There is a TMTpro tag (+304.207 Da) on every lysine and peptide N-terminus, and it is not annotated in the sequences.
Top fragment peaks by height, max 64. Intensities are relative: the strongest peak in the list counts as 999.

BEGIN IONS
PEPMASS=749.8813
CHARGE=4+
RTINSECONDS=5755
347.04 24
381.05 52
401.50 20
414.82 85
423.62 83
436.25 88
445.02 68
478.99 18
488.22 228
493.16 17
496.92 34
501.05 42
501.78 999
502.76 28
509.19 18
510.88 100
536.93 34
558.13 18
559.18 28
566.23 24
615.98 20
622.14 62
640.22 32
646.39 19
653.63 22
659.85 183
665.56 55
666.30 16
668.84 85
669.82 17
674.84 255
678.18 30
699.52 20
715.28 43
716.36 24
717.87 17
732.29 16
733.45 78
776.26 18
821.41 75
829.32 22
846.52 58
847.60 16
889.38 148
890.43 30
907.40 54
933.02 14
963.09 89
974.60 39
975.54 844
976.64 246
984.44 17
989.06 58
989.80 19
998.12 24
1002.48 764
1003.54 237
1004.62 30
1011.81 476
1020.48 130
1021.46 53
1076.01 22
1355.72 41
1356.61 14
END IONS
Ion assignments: y3 = 347.04, b6(2+) = 488.22, y9(2+) = 501.78, b4 = 733.45, y16(2+) = 821.41, b5 = 846.52, b5 M+1 = 847.60, b15-18(2+) or b15-17(2+) = 889.38, y19(2+) = 963.09, b6 = 975.54, b6 M+1 = 976.64, b17-18(2+) = 989.06, b17(2+) = 998.12, y9 = 1002.48, y9 M+1 = 1003.54, y20(2+) = 1011.81, y21(2+) = 1076.01, b10 = 1355.72, b10 M+1 = 1356.61
Peptide: LLDSLEPPGEPGPSTSIPENDTVDGR
Probability: 0.90
Alternatives: none close
Theoretical neutral mass: 2995.4947 Da
Mass error: +0.5 ppm
Cleavages seen: 7 of 25
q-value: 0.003
Source protein: TFG protein (Tfg, Q9Z1A1)
Location: 119-144
Protein's organism: Mus musculus
Observed mass: 2995.496 Da

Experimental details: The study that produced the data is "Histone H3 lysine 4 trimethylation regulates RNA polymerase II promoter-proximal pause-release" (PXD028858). The sample material stems from Mus musculus. Sample details: strain: E14 embryonic stem cells, DPY30-mAID; material: cells; extract: immunoprecipitate; mixed conditions: vehicle (DMSO) 0 h and auxin 8 h; anti-RNA polymerase II and IgG control pull-downs. Enzymatic digestion was performed using trypsin. The instrument in this experiment was Orbitrap Fusion Lumos; ions were fragmented by CID. Fragment masses are of low resolution, good to about 0.5 m/z.